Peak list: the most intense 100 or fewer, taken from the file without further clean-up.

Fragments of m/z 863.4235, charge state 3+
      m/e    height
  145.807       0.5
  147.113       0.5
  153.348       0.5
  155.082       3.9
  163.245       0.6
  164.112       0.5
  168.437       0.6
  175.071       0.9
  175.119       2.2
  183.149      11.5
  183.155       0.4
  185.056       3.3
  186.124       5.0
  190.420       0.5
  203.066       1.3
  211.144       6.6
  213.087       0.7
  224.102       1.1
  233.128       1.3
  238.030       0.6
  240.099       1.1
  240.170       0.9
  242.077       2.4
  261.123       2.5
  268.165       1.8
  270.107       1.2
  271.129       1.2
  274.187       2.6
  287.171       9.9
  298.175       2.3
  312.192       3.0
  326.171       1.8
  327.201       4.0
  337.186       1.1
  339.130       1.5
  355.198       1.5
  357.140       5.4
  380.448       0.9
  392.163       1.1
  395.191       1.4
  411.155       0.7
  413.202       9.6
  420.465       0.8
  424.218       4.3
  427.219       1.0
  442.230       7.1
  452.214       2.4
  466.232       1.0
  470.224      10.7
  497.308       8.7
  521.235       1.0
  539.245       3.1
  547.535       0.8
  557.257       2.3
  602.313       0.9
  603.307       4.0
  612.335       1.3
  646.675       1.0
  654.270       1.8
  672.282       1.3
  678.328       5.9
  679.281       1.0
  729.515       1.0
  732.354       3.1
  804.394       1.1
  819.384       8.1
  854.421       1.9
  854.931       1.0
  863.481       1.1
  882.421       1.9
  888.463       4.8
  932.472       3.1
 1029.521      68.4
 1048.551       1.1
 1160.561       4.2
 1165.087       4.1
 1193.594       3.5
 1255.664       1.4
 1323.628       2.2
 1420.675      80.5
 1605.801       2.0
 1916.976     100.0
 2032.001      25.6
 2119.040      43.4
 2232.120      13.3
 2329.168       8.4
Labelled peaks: 175.119 y1, 274.187 y2, 603.307 y5, 732.354 y6, 819.384 y7, 932.472 y8, 1029.521 y9, 1160.561 y10, 1323.628 y11, 1420.675 y12, 1605.801 y14, 1916.976 y17, 2032.001 y18, 2119.040 y19, 2232.120 y20, 2329.168 y21, 1165.087 y21²⁺, 1193.594 y22²⁺, 203.066 b2, 357.140 b4, 470.224 b5, 557.257 b6, 672.282 b7, 882.421 b9, 185.056 b2-H2O, 242.077 b3-H2O, 339.130 b4-H2O, 452.214 b5-H2O, 539.245 b6-H2O, 654.270 b7-H2O, 175.071 a2, 442.230 a5, 854.421 a9, 155.082 internal GP, 183.149 internal PL-CO, 186.124 internal GK, 211.144 internal PL, 213.087 internal DP, 233.128 internal PY-CO, 261.123 internal PY, 268.165 internal GPL, 287.171 internal TGK, 298.175 internal PLS, 312.192 internal PIT, 326.171 internal DPI, 355.198 internal SGPL, 392.163 internal PYM, 413.202 internal PLSD, 427.219 internal DPIT, 497.308 internal PITGK
Match: DSGPLSDPITGKPYMPLSEAEEVR, 0.99
Mods: none
Chemical formula: C112H178N28O40S
Calculated mass: 2587.2476 Da
Bonds covered: 18 of 23
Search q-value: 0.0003
Measured neutral mass: 2587.249 Da
Order not fixed by the main ion series: D1-S2, P8-I9, G11-K12, A20-E22

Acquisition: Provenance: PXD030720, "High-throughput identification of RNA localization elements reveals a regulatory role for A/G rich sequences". The sample was sourced from Mus musculus. Sample conditions: material: RNA pull-down eluate from differentiated neuronal cell lysate; extract: desthiobiotinylated RNA affinity purification. For digestion, trypsin was used. Mass spectrometer: Q Exactive HF. Note that fragments of known charge are reported as if singly charged.